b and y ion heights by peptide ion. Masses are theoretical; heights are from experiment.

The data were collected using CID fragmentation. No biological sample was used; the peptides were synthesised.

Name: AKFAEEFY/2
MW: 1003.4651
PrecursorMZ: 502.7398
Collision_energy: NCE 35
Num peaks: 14
182.081 45 y1
200.139 14 b2
329.150 32 y2
347.208 5 b3
412.203 7 b7^2
418.245 28 b4
458.192 18 y3
467.221 3 y7^2
547.287 33 b5
587.235 25 y4
658.272 6 y5
676.330 33 b6
805.340 37 y6
823.398 100 b7

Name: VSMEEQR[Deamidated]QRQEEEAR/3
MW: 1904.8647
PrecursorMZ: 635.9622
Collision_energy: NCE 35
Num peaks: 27
187.108 4 b2
246.156 8 y2
318.148 1 b3
375.199 8 y3
381.175 4 y6^2
431.192 3 b7^2
447.191 8 b4
459.225 7 y7^2
495.221 10 b8^2
504.241 13 y4
573.272 15 b9^2
576.233 6 b5
601.797 31 y9^2
665.827 27 y10^2
701.823 9 b11^2
704.292 6 b6
730.348 46 y11^2
761.342 31 y6
766.344 5 b12^2
794.869 56 y12^2
830.865 8 b13^2
860.389 100 y13^2
861.377 13 b7
866.384 5 b14^2
903.905 42 y14^2
989.436 1 b8
1145.537 2 b9

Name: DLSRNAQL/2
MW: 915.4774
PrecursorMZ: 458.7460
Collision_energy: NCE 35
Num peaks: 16
132.102 3 y1
229.118 19 b2
260.160 14 y2
316.150 3 b3
329.169 5 b6^2
331.198 2 y3
344.690 1 y6^2
393.199 100 b7^2
401.233 4 y7^2
445.241 3 y4
472.251 5 b4
586.294 4 b5
601.342 4 y5
657.331 20 b6
688.374 37 y6
785.390 35 b7

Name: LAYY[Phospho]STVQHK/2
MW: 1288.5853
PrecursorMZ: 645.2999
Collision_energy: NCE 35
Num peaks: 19
284.172 4 y2
348.192 3 b3
412.230 7 y3
471.708 4 y7^2
511.299 6 y4
553.239 100 y8^2
572.247 3 b9^2
588.758 26 y9^2
591.221 19 b4
612.346 11 y5
678.253 1 b5
699.378 23 y6
779.301 2 b6
878.370 2 b7
942.408 18 y7
1006.428 3 b8
1105.471 15 y8
1143.487 6 b9
1176.509 2 y9